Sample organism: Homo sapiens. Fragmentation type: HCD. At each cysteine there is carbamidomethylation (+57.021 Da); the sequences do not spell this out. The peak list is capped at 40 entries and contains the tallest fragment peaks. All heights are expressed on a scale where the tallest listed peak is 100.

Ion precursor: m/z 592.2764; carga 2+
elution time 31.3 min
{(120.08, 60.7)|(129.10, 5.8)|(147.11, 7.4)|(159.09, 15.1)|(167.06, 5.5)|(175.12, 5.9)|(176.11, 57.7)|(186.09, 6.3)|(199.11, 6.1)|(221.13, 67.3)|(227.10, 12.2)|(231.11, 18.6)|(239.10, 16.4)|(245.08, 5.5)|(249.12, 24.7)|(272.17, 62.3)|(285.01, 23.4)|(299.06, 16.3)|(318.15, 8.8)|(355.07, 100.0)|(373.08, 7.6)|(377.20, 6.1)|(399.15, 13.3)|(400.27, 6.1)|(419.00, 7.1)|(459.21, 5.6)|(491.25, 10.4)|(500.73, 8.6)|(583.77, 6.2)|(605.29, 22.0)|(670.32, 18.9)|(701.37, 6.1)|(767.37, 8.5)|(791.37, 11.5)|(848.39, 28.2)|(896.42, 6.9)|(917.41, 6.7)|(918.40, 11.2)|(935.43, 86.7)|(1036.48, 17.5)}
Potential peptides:
1) FTSGWNNTEK (confidence 99%)
Elemental formula: C52H74N14O18; Monoisotopic mass: 1182.5306 Da; Error: +6.5 ppm; Protein match: Kelch-like protein 10 (KLHL10, Q6JEL2); Location: 68-77; Protein's organism: Homo sapiens; Neutral mass: 1182.538 Da
Ion assignments: 120.08: F immonium, 129.10: y1-H2O, 147.11: y1, 159.09: W immonium, 221.13: a2, 231.11: b2-H2O, 249.12: b2, 318.15: b3-H2O, 377.20: y3, 459.21: y8-H2O 2+, 491.25: y4, 605.29: y5, 791.37: y6, 848.39: y7, 917.41: y8-H2O, 918.40: y8-NH3, 935.43: y8, 1036.48: y9